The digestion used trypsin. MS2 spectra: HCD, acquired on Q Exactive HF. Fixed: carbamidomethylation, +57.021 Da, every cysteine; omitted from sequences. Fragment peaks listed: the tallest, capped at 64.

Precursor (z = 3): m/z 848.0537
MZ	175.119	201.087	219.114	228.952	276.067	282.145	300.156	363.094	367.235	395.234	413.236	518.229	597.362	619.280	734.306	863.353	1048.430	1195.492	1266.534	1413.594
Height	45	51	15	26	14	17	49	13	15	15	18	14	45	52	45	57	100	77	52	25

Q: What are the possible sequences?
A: EAVLLAVSCDAFAFGQEDTNNDR
Est. probability: 0.99

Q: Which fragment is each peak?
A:
175.119 → y1
201.087 → b2
219.114 → AF internal
276.067 → CD internal
282.145 → b3-H2O
300.156 → b3
363.094 → SCD internal
395.234 → b4-H2O
413.236 → b4
518.229 → y4
597.362 → b6
619.280 → y5
734.306 → y6
863.353 → y7
1048.430 → y9
1195.492 → y10
1266.534 → y11
1413.594 → y12